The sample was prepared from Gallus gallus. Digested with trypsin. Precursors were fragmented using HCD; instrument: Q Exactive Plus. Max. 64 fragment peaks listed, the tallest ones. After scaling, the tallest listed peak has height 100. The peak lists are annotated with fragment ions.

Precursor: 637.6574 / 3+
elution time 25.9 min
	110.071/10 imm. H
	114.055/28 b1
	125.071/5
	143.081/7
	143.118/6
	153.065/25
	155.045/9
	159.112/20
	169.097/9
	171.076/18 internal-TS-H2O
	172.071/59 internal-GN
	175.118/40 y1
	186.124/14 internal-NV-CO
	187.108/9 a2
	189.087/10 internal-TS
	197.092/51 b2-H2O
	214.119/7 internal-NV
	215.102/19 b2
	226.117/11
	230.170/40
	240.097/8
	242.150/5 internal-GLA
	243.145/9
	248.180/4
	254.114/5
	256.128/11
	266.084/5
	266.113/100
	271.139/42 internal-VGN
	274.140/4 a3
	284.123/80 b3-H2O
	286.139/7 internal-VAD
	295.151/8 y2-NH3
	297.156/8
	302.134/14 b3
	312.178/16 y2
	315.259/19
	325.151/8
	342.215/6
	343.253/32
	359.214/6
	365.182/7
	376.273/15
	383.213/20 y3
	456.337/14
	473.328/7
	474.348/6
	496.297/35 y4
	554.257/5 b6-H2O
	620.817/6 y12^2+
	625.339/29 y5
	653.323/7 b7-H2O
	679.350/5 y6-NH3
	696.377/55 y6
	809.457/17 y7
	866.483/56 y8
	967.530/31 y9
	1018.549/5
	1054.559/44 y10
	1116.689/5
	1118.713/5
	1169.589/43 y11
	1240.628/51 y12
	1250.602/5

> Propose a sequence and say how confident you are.
[Acetyl]-ATSVGNVADSTGLAELAHR
Probability correct: 0.99

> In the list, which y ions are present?
y1, y2, y3, y4, y5, y6, y7, y8, y9, y10, y11 and y12.

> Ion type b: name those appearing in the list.
b1, b2 and b3.

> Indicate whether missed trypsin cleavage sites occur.
Count: 0.

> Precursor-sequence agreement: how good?
The expected m/z is 637.6571, making the error +0.5 ppm.